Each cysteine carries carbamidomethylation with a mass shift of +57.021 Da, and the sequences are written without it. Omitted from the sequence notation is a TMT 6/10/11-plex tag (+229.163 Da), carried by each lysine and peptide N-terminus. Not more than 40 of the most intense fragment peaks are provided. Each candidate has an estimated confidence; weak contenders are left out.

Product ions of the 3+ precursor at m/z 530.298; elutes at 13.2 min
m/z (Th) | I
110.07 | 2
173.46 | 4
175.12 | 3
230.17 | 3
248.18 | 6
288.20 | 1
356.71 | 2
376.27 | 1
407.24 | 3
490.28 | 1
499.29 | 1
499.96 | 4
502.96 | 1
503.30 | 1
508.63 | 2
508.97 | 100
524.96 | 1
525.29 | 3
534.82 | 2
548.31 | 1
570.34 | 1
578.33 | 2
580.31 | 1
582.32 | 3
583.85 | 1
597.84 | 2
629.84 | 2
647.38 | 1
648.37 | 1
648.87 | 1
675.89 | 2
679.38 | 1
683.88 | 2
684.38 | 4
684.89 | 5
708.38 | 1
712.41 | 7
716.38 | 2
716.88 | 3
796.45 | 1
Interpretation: GM[Oxidation]SISRPNAVVGR
Reliability: 0.90
Could also be: none close
Mods: oxidation on M2
Intensity explained: 66%
Cleavages seen: 7 of 12
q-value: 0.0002
Source protein: Beta-1,4-galactosyltransferase 1 (B4GALT1, P15291)
Stretches of unproven order: G1-M2, I4-R6, P7-A9
Peaks accounted for:
175.12	y1
230.17	intact tag
356.71	y7 2+
508.97	precursor-CH4SO 3+
534.82	y10 2+
570.34	b4-CH4SO
578.33	y11 2+
580.31	b9 2+
629.84	b10 2+
679.38	b11 2+
712.41	y7

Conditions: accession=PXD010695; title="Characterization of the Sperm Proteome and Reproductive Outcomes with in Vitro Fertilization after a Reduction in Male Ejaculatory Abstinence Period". The sample analysed here came from Homo sapiens. Experimental condition: material: sperm from semen; clinical group: normal. Peptides were generated by digestion with trypsin. Precursors were fragmented using HCD; instrument: Orbitrap Fusion.